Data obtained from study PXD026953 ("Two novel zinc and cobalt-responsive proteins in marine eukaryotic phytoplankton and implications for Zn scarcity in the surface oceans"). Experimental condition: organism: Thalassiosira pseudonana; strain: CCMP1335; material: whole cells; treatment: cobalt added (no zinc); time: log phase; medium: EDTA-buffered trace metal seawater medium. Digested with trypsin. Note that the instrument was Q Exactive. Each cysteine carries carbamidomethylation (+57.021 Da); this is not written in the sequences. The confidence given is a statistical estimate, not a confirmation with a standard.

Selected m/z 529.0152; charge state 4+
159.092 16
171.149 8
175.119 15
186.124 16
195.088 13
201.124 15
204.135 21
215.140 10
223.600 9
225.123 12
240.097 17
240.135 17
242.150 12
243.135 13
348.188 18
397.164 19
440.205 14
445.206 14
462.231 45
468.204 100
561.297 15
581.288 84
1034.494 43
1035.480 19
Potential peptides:
1. HGMAALLQEKPFNDVNGSGK - fairly high, 90%
Chemical formula: C91H145N27O29S
Theoretical neutral mass: 2112.0422 Da
Precursor error: -5.0 ppm
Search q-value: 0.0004
Order not shown by the fragments: H1-G2, M3-A4, L7-K10, P11-D14, G17-S18, G19-K20
Annotated peaks: 204.135: y2; 348.188: y4; 462.231: y5; 561.297: y6; 1034.494: y10; 195.088: b2; 397.164: b4; 468.204: b5; 581.288: b6; 186.124: y2-H2O; 445.206: y5-NH3; 440.205: a5; 242.150: internal-LQ